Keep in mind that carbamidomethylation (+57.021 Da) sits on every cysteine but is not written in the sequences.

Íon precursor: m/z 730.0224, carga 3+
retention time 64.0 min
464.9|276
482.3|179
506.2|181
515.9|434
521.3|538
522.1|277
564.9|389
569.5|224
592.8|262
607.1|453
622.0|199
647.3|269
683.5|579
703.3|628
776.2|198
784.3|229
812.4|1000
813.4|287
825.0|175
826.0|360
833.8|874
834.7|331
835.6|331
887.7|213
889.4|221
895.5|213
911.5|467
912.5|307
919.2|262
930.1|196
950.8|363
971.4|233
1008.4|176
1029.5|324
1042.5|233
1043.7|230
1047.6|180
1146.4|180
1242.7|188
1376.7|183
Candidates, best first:
* [+27.9949]-M[+15.9949]RPSTDTITVMVENSHGLR | 0.65
* M[+15.9949]RPS[+27.9949]TDTITVMVENSHGLR | 0.10
The site of the modification is ambiguous.
Assignments (best match): 482.3 -> y4 | 569.5 -> y5 | 683.5 -> y6 | 812.4 -> y7 | 911.5 -> y8 | 1042.5 -> y9 | 1242.7 -> y11 | 622.0 -> y11^2 | 1047.6 -> b9 | 1146.4 -> b10 | 1376.7 -> b12 | 950.8 -> b17^2 | 1029.5 -> b9-H2O | 564.9 -> b10-H2O^2 | 813.4 -> y7 13C | 912.5 -> y8 13C

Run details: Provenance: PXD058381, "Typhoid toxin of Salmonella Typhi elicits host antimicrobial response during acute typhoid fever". The origin of the sample is Homo sapiens. Plasma proteomics of human participants challenged with wild-type toxigenic or toxin-negative Salmonella Typhi, compared with uninfected baseline samples. The study asks which host proteins are released in response to typhoid toxin during bacteraemia. Sample conditions: material: blood plasma, immunodepleted of 14 abundant proteins. Digestion of the proteins employed trypsin. Instrument: LTQ Orbitrap Elite, CID. Expect fragment mass errors of up to 0.5 m/z.